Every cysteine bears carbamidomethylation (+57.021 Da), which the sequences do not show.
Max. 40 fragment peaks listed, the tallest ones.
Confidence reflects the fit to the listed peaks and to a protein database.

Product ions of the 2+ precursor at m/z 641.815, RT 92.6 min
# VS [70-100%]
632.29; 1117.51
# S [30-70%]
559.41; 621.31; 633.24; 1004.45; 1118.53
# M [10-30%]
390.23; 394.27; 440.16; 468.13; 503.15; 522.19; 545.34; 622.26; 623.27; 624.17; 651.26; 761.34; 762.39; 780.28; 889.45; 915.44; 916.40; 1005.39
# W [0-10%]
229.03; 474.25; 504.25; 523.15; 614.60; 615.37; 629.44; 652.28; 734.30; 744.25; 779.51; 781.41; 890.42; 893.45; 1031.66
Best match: LFELEEQDLF - almost certain
Modifications: none; Chemical formula: C60H87N11O20; Monoisotopic mass: 1281.6129 Da; Matched intensity: 61%; Backbone bonds with an ion: 7 of 9; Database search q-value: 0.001; Protein match: EH domain-containing protein 2 (Ehd2, Q8BH64); Position in protein: 270-279; Neutral mass: 1281.615 Da; Cleavage: one end was not made by the enzyme; Order not shown by the fragments: L1-E3
Marked peaks: 394.27 (y3), 522.19 (y4), 651.26 (y5), 780.28 (y6), 893.45 (y7), 390.23 (b3), 503.15 (b4), 632.29 (b5), 761.34 (b6), 889.45 (b7), 1004.45 (b8), 1117.51 (b9), 744.25 (b6-NH3), 523.15 (y4 13C), 652.28 (y5 13C), 762.39 (b6 13C), 781.41 (y6 13C), 890.42 (b7 13C), 1118.53 (b9 13C)

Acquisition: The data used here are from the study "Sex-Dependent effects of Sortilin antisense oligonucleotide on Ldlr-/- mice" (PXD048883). The analysed material came from Mus musculus. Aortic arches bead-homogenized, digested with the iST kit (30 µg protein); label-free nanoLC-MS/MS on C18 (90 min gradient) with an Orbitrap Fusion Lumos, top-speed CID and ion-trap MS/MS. The sample: material: aortic arch; genotype: Ldlr knockout; medium: high-fat diet; time: 15 weeks of treatment; treatment: control antisense oligonucleotide (ASO-CT). The proteins were cleaved with trypsin. Data were collected with CID fragmentation on Orbitrap Fusion Lumos. Fragment masses are of low resolution, good to about 0.5 m/z.